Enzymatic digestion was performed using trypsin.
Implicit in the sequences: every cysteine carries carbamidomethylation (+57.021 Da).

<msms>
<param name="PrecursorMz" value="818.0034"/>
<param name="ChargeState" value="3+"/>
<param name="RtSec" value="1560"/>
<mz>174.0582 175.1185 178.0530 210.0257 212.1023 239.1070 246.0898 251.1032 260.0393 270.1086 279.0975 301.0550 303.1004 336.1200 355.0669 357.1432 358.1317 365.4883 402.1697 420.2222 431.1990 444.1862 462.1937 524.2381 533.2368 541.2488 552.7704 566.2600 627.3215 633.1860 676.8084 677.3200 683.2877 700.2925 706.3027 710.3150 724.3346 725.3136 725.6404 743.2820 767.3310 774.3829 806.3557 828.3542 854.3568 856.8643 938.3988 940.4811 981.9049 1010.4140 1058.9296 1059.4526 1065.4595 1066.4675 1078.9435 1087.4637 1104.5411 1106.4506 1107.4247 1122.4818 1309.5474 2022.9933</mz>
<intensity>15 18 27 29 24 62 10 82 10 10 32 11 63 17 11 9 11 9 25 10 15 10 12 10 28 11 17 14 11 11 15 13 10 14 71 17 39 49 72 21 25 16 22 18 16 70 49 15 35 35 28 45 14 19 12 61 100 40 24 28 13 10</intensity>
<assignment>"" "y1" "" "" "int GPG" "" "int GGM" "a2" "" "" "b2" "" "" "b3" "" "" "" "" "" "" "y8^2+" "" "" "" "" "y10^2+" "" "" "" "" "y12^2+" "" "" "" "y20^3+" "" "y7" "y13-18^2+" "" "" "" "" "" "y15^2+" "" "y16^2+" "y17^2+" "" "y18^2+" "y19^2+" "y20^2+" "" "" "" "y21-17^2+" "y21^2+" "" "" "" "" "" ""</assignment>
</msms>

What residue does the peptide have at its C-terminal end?
R, that is, arginine.

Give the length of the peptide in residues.
Residue count: 23.

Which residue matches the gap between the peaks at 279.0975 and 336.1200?
The interval measures 57.0225 and matches glycine (G), residue mass 57.0215.

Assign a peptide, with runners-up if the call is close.
- DYGPGSYGGMDRDYGHGSYGGQR (0.99)